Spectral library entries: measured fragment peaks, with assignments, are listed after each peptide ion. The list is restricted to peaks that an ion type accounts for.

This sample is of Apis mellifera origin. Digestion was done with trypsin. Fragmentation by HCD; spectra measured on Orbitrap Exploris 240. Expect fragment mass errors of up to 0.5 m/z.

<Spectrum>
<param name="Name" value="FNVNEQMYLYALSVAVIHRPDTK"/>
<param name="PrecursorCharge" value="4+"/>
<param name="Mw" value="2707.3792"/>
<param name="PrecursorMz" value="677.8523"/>
<mz_array>753.5 1036.6 248.2 866.6 262.2 1037.7 863.5 616.4 965.6 867.5 732.3 754.5 704.4 1222.7 1026.6 966.7 442.3 668.4 612.0 147.1 604.3 785.5 1223.8 846.4 1027.6 475.3</mz_array>
<intensity_array>100 86 83 67 66 56 54 51 45 44 42 38 37 37 35 35 35 34 28 27 27 27 26 25 23 22</intensity_array>
<annotation>"y6+" "y9+" "y2+" "y7+" "b2+" "y9+ M+1" "b7+" "y5+" "y8+" "y7+ M+1" "b6+" "y6+ M+1" "a6+ or y13++" "y11+" "b8+" "y8+ M+1" "y4-H2O+" "y12++" "y11++" "y1+" "b5+" "y14++" "y11+ M+1" "b7-NH3+" "b8+ M+1" "b4+"</annotation>
</Spectrum>
Confidence: 99%

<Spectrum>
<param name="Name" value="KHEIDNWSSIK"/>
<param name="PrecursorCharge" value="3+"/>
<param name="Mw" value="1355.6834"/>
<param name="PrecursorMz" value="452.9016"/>
<mz_array>159.2 147.3 130.2 129.2 434.3 508.3 260.3 509.3 435.3 266.2 395.3 620.4</mz_array>
<intensity_array>100 97 92 65 62 56 28 25 22 20 15 15</intensity_array>
<annotation>"imm. W" "y1+" "y1-NH3+" "y1-H2O+" "y4+" "b4+" "y2+" "b4+ M+1" "y4+ M+1" "b2+" "b3+" "y5+"</annotation>
</Spectrum>
Confidence: 99%